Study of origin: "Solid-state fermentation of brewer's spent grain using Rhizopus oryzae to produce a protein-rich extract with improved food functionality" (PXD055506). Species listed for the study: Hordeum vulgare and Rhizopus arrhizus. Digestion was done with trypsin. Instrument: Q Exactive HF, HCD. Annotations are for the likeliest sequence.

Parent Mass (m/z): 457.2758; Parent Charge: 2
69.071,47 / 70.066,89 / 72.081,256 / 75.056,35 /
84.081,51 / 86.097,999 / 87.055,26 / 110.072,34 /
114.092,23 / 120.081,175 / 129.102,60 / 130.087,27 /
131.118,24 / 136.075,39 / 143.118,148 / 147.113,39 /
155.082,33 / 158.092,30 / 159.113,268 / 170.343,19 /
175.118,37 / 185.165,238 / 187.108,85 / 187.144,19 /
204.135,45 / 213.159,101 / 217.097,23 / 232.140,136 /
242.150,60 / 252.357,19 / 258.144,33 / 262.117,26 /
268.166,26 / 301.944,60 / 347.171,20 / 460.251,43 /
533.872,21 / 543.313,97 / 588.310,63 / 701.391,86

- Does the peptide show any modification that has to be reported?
  Yes, the peptide carries deamidation on N6.

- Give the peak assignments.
  86.097 [L/I immonium], 72.081 [V immonium], 185.165 [a2], 232.140 [y2], 213.159 [b2], 701.391 [y6], 588.310 [y5], 242.150 [IQ internal], 460.251 [y4], 175.118 [y1], 158.092 [y1-NH3], 347.171 [y3]

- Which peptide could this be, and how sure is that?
  IVIQLN[Deamidated]GR, near certain, 99%